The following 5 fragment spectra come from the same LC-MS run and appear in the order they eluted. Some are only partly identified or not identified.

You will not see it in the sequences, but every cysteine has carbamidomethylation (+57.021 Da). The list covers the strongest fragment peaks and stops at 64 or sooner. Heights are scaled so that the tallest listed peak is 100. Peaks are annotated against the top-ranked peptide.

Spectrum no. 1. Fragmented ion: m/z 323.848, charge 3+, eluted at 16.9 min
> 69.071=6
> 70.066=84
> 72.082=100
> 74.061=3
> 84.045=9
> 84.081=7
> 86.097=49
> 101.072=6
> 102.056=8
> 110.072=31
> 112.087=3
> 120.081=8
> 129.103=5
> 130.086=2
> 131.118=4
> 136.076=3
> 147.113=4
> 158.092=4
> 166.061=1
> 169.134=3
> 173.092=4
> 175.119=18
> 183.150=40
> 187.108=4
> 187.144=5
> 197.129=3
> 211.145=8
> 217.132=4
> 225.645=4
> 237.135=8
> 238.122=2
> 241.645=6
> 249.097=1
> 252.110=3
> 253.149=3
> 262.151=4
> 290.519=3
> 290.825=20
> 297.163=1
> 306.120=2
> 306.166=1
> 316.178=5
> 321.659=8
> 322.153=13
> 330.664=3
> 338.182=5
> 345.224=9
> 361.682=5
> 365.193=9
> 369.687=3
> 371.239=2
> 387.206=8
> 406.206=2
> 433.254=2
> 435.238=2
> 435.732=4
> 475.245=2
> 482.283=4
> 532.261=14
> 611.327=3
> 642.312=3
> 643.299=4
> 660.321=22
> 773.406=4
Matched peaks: 175.119 -> y1; 338.182 -> y2; 475.245 -> y3; 238.122 -> y3++; 532.261 -> y4; 660.321 -> y5; 330.664 -> y5++; 773.406 -> y6; 387.206 -> y6++; 435.732 -> y7++; 290.825 -> y7+++; 197.129 -> b2; 158.092 -> y1-NH3; 643.299 -> y5-NH3; 322.153 -> y5-NH3++; 169.134 -> a2; 183.150 -> PI-CO internal; 211.145 -> PI internal; 70.066 -> imm(P); 72.082 -> imm(V); 84.045 -> imm(Q-NH3); 86.097 -> imm(L/I); 101.072 -> imm(Q); 110.072 -> imm(H); 112.087 -> imm(R-NH3); 136.076 -> imm(Y)
Putative peptide: VPIQGHYR, 99%

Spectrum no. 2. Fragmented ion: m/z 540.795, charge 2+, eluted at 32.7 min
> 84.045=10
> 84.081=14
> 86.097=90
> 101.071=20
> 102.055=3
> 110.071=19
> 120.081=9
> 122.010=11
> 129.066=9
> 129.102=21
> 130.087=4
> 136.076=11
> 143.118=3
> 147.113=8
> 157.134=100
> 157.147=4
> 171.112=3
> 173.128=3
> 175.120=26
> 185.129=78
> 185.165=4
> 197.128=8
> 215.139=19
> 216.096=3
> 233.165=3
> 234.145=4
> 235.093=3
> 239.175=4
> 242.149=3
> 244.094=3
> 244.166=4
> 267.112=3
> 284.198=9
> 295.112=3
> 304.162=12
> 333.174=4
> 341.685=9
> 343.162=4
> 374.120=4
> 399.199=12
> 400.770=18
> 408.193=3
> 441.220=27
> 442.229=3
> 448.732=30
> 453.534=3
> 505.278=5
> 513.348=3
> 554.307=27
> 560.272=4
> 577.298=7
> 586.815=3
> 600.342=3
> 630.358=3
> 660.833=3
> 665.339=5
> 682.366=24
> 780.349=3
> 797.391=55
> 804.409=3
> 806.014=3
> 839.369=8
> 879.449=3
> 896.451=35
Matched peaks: 175.120 -> y1; 304.162 -> y2; 441.220 -> y3; 554.307 -> y4; 682.366 -> y5; 341.685 -> y5++; 797.391 -> y6; 399.199 -> y6++; 896.451 -> y7; 448.732 -> y7++; 505.278 -> y8++; 185.129 -> b2; 284.198 -> b3; 665.339 -> y5-NH3; 333.174 -> y5-NH3++; 157.134 -> a2; 216.096 -> N[Deamidated]Q-CO internal; 242.149 -> QL internal; 244.094 -> N[Deamidated]Q internal; 343.162 -> VN[Deamidated]Q internal; 84.045 -> imm(E-H2O); 86.097 -> imm(L/I); 101.071 -> imm(Q); 102.055 -> imm(E); 110.071 -> imm(H)
Putative peptide: ALVN[Deamidated]QLHER, 99%

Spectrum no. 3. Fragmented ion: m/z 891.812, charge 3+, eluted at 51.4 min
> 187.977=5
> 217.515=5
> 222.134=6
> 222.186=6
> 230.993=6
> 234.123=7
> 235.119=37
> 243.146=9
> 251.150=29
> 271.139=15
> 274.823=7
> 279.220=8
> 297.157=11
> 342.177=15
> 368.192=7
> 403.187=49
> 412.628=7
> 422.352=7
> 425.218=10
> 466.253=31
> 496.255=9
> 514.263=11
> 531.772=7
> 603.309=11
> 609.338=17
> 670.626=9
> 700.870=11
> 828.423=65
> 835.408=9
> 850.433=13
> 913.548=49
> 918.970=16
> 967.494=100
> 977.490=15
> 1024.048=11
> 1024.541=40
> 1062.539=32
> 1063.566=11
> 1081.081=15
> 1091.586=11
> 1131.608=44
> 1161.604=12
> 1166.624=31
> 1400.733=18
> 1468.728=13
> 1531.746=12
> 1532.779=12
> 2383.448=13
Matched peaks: 466.253 -> y4; 603.309 -> y5; 828.423 -> y7; 1062.539 -> y9; 531.772 -> y9++; 1400.733 -> y13; 700.870 -> y13++; 850.433 -> y16++; 918.970 -> y17++; 967.494 -> y18++; 1024.048 -> y19++; 1166.624 -> y22++; 271.139 -> b4; 342.177 -> b5; 514.263 -> b7; 496.255 -> b7-H2O; 609.338 -> b8-H2O; 243.146 -> a4; 235.119 -> PH internal
Putative peptide: AGAAAATLLPHEVAPLGAPHPQHPHGR, 90%

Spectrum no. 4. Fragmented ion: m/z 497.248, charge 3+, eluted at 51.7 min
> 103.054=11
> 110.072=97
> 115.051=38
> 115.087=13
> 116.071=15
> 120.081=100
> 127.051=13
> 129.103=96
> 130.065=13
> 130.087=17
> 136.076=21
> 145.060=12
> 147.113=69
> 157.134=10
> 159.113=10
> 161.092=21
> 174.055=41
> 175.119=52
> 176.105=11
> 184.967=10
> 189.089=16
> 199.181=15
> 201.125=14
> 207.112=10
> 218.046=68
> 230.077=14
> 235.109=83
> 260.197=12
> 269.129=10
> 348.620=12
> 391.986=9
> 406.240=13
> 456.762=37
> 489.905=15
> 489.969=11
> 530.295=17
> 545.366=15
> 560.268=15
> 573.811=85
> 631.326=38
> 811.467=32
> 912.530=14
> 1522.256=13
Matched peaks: 147.113 -> y1; 260.197 -> y2; 545.366 -> y5; 811.467 -> y7; 406.240 -> y7++; 456.762 -> y8++; 530.295 -> y9++; 573.811 -> y10++; 631.326 -> y11++; 115.051 -> b2; 129.103 -> y1-H2O; 130.087 -> y1-NH3; 207.112 -> SF-CO internal; 230.077 -> NN[Deamidated] internal; 235.109 -> SF internal; 110.072 -> imm(H); 120.081 -> imm(F)
Putative peptide: GGNN[Deamidated]SFTHEALTLK, 70% / GGN[Deamidated]NSFTHEALTLK, 30%
Too few site-determining ions to place the modification firmly.

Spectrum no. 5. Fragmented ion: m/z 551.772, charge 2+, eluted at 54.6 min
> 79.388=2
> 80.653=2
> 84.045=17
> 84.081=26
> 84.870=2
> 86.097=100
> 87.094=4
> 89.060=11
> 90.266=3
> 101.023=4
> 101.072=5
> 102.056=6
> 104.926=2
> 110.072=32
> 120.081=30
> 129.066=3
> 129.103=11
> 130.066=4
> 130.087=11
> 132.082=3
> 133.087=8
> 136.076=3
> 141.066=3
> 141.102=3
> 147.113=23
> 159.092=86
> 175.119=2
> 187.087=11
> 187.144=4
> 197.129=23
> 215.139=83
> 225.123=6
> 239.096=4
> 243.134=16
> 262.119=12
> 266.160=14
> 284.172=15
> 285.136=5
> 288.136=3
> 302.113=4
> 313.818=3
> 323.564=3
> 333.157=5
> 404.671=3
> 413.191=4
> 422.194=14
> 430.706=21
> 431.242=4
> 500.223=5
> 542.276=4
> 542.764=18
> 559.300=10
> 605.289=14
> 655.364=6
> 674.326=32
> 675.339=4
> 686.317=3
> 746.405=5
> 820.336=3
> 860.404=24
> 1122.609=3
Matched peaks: 147.113 -> y1; 284.172 -> y2; 431.242 -> y3; 559.300 -> y4; 674.326 -> y5; 860.404 -> y6; 430.706 -> y6++; 243.134 -> b2; 129.103 -> y1-H2O; 130.087 -> y1-NH3; 266.160 -> y2-H2O; 542.276 -> y4-NH3; 422.194 -> y6-NH3++; 225.123 -> b2-H2O; 102.056 -> a1; 215.139 -> a2; 542.764 -> precursor-H2O++; 285.136 -> FH internal; 302.113 -> WD internal; 413.191 -> QFH internal; 84.045 -> imm(E-H2O); 84.081 -> imm(K-NH3); 86.097 -> imm(L/I); 101.072 -> imm(Q); 110.072 -> imm(H); 120.081 -> imm(F); 159.092 -> imm(W)
Putative peptide: ELWDQFHK, 99%

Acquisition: Source organism: Homo sapiens. Allele-specific transcription factor binding at colorectal cancer risk SNPs was mapped by DNA pulldown of nuclear extracts from colorectal cancer cell lines with reference or alternate allele oligonucleotides, followed by quantitative proteomics. The design compares the two alleles of each SNP, with rs1800734 studied in most depth across three cell lines. Proteins were subjected to digestion with trypsin. Dissociation method: HCD.